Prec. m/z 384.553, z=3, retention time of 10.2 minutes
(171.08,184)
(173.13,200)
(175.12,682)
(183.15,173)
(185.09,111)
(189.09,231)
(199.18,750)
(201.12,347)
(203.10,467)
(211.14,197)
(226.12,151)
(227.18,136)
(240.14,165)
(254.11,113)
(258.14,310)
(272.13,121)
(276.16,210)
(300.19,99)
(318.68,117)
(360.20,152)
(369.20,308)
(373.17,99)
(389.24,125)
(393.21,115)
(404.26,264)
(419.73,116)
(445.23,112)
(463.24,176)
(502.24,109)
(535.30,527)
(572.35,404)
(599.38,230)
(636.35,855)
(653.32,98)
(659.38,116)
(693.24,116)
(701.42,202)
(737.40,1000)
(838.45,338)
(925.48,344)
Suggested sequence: IISTTTMTKR
Reliability: 0.99
Could also be: none
Modifications: none | Formula: C48H90N14O16S | Explained intensity: 69% | Bond coverage: 7 of 9 | Protein: Keratin 4 (KRT4, M3Y5M4) | Stretches of unproven order: T8-K9
Assigned peaks: 175.12: y1; 404.26: y3; 535.30: y4; 636.35: y5; 318.68: y5²⁺; 737.40: y6; 369.20: y6²⁺; 838.45: y7; 419.73: y7²⁺; 925.48: y8; 463.24: y8²⁺; 227.18: b2; 360.20: y6-H2O²⁺; 199.18: a2; 171.08: int(ST-H2O); 173.13: int(IS-CO); 185.09: int(TT-H2O); 189.09: int(ST); 201.12: int(IS); 203.10: int(TT)

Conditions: Sample origin: Mustela nigripes. Conditions of this sample: material: semen (pooled by diet group); method: C18 nanoLC 60 min, Orbitrap Exploris 480, data-dependent acquisition. Peptides were produced with trypsin as the protease.